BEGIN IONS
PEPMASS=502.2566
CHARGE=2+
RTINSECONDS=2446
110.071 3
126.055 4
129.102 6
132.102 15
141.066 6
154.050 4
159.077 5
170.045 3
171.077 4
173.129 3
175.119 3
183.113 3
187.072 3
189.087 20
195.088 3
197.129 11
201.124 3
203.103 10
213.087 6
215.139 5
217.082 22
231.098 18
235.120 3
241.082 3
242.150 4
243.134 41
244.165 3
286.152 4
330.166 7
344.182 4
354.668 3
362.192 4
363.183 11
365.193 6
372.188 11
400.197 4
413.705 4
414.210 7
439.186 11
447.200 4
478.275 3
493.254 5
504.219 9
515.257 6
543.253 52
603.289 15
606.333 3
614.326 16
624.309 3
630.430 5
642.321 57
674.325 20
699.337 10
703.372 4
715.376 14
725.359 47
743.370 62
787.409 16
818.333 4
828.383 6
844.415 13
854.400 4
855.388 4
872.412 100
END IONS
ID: REQEVTEL (confidence 0.99)
PTMs: none | Theoretical neutral mass: 1002.4982 Da | Error: +0.5 ppm | Share of listed intensity explained: 69% | Backbone bonds with an ion: 6 of 7 | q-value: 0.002 | Protein match: Myosin-14 (MYH14, Q7Z406) | Position in protein: 1189-1196 | Measured neutral mass: 1002.499 Da | Residues whose order the peaks leave open: R1-E2
What each peak is: 132.10 is y1 +L, 362.19 is y3 +TE, 286.15 is b2 +RE, 414.21 is b3 +Q, 543.25 is b4 +E, 642.32 is b5 +V, 743.37 is b6 +T, 372.19 is b6^2, 872.41 is b7 +E, 243.13 is y2-18, 344.18 is y3-18, 624.31 is b5-18, 725.36 is b6-18, 363.18 is b6-18^2, 854.40 is b7-18, 855.39 is b7-17, 515.26 is a4, 614.33 is a5, 715.38 is a6, 844.42 is a7, 493.25 is precursor-18^2, 173.13 is internal VT-28, 183.11 is internal VT-18, 201.12 is internal VT, 203.10 is internal TE-28, 213.09 is internal TE-18, 231.10 is internal TE, 330.17 is internal EVT

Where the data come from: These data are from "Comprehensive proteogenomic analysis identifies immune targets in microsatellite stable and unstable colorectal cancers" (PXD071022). Sample: Homo sapiens. Sample conditions: material: primary tumor tissue (colon); clinical group: colorectal adenocarcinoma; extract: HLA class I peptides (W6/32 immunoprecipitation). Sample preparation did not include digestion with a protease. What were the spectra measured on? Orbitrap Ascend.